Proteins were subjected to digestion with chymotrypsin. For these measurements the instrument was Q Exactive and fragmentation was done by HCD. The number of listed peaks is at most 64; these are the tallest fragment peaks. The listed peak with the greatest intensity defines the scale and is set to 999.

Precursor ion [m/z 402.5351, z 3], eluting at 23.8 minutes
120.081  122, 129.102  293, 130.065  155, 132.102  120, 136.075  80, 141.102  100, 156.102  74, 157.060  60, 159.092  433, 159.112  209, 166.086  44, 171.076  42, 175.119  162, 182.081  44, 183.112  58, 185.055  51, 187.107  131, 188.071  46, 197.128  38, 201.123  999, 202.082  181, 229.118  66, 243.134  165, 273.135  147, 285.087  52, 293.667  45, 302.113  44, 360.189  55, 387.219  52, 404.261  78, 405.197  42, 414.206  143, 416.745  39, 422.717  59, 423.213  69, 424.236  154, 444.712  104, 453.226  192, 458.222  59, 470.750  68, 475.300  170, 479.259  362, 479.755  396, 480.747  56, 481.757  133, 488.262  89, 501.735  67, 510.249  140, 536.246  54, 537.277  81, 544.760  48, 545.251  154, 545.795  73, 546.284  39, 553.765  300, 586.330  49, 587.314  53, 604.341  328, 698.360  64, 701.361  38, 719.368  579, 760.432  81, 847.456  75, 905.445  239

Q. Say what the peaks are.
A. 175.119 y1 | 404.261 y3 | 475.300 y4 | 604.341 y5 | 719.368 y6 | 360.189 y6++ | 905.445 y7 | 453.226 y7++ | 510.249 y8++ | 553.765 y9++ | 187.107 b2 | 586.330 y5-H2O | 587.314 y5-NH3 | 293.667 y5-H2O++ | 701.361 y6-H2O | 444.712 y7-NH3++ | 501.735 y8-NH3++ | 544.760 y9-H2O++ | 545.251 y9-NH3++ | 159.112 a2 | 202.082 int(SN) | 302.113 int(WD) | 159.092 immonium W

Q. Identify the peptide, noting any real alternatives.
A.
* VSNWDEATKR 0.99